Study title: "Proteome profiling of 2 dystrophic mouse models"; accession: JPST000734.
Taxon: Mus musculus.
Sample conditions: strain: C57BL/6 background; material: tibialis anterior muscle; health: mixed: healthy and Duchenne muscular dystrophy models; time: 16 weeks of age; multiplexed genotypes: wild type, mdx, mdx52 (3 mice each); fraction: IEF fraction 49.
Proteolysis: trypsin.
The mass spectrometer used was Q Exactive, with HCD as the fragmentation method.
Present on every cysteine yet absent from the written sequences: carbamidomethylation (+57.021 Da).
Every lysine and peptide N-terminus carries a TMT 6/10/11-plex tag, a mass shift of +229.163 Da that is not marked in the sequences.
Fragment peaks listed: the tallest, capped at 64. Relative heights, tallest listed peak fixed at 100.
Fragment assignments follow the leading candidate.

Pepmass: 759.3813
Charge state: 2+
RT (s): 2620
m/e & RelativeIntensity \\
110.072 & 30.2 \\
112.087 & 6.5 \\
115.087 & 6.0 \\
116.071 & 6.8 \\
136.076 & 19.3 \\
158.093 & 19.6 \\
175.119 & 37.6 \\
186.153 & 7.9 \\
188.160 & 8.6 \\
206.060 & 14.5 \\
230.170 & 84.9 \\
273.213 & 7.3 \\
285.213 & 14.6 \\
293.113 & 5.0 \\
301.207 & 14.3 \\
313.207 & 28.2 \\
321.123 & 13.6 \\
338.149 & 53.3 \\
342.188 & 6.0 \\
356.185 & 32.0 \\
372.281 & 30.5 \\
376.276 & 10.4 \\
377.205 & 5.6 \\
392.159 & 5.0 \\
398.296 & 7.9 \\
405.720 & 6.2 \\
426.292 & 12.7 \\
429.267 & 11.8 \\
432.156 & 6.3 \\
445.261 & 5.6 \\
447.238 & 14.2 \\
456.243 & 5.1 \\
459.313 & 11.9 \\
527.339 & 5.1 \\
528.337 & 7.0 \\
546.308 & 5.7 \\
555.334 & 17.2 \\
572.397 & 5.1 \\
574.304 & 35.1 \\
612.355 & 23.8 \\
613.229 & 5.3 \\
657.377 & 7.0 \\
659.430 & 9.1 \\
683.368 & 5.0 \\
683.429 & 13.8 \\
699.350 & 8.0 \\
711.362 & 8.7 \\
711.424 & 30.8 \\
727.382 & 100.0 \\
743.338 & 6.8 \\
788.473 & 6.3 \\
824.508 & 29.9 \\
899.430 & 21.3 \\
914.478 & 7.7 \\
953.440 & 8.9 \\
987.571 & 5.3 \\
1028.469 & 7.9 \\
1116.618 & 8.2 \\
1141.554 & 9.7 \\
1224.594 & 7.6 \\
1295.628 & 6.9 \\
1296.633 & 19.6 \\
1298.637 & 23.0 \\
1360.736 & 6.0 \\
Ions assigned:
175.119: y1
338.149: y2
743.338: y5
899.430: y7
1028.469: y8
1141.554: y9
377.205: b1
158.093: y1-NH3
321.123: y2-NH3
613.229: y4-NH3
426.292: b2-CH4SO
555.334: b3-CH4SO
612.355: b4-CH4SO
711.424: b5-CH4SO
824.508: b6-CH4SO
987.571: b7-CH4SO
1116.618: b8-CH4SO
727.382: precursor-CH4SO 2+
112.087: imm. R-NH3
136.076: imm. Y
230.170: tag ion
Interpretation: M(ox)IEGVLYEM(diox)R
Est. probability: 90%
Monoisotopic mass: 1516.7468 Da; Mass error: +0.8 ppm; Backbone bonds with an ion: 6 of 9; From protein: Myosin-binding protein C, fast-type (Mybpc2, Q5XKE0); Location: 698-707; Precursor neutral mass: 1516.748 Da; Order not shown by the fragments: G4-V5, L6-E8